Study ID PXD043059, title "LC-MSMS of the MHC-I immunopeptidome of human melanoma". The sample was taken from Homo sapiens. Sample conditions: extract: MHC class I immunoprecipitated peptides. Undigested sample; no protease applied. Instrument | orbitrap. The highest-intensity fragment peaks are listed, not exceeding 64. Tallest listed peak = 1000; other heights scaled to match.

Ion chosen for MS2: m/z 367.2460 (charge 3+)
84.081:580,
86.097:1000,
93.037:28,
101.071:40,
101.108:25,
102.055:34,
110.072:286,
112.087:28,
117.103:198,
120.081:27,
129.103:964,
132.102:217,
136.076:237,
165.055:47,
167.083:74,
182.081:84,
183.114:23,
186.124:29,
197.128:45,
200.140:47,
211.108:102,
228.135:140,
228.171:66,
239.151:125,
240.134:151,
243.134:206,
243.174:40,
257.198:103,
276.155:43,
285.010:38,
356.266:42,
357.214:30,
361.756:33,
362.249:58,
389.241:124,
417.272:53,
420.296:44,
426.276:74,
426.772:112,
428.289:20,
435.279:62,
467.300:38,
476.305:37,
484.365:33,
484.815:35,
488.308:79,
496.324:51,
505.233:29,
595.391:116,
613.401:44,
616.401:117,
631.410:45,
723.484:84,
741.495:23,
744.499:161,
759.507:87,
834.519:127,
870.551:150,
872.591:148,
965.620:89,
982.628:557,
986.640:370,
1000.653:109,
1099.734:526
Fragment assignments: {"y(1)": 132.102, "y(3)": 389.241, "y(4)": 488.308, "y(5)": 616.401, "y(6)": 744.499, "y(7)": 872.591, "y(8)": 1000.653, "b(2)": 228.135, "b(7)²⁺": 420.296, "b(8)²⁺": 484.815, "y(2)-H2O": 243.134, "y(7)-NH3²⁺": 428.289, "b(2)-NH3": 211.108, "b(4)-NH3": 467.300, "b(5)-NH3": 595.391, "b(8)-NH3²⁺": 476.305, "a(2)": 200.140, "KKV internal": 356.266, "VKE internal": 357.214, "KKKV internal": 484.365, "imm K-NH3": 84.081, "imm L/I": 86.097, "imm Q": 101.071, "imm K": 101.108, "imm E": 102.055}
Leading candidate: VQKKKVKEL 99%
PTMs: none
Elemental formula: C50H94N14O13
Explained intensity: 40%
Backbone bonds with an ion: 8 of 8
Neutral mass: 1098.716 Da
Order taken from the database: none